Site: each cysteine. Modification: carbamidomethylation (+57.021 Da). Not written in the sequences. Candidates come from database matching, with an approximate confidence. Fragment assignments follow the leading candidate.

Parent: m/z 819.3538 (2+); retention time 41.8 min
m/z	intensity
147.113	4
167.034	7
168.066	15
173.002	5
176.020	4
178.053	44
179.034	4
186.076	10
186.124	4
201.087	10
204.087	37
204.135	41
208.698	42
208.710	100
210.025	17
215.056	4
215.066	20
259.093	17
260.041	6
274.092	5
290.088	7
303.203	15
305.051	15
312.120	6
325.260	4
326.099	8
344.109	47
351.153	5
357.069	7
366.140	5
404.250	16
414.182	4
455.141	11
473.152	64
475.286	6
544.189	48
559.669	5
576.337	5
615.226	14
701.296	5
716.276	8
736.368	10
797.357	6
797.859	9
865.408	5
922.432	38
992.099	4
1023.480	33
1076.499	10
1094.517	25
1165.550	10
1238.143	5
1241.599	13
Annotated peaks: y1+ = 147.113, y2+ = 204.135, y3+ = 303.203, y4+ = 404.250, y5+ = 475.286, y6+ = 576.337, y7+ = 736.368, y8+ = 865.408, y9+ = 922.432, y10+ = 1023.480, y11+ = 1094.517, y12+ = 1165.550, b2+ = 215.066, b3+ = 344.109, b4+ = 473.152, b5+ = 544.189, b6+ = 615.226, b7+ = 716.276, y2-H2O+ = 186.124, y11-H2O+ = 1076.499, b3-H2O+ = 326.099, b4-H2O+ = 455.141, AE internal = 201.087, EE internal = 259.093
ID: [Formyl]-DAEEAATGECTATVGK
Reliability: probable
Mods: formylation on the N-terminus | Mass error: +2.7 ppm | Explained intensity: 54% | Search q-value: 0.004

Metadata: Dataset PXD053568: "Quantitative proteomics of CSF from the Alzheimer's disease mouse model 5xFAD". The biological material was derived from Mus musculus. Conditions of this sample: material: cerebrospinal fluid. Cleavage enzyme: trypsin. Data were collected with HCD fragmentation on Q Exactive HF.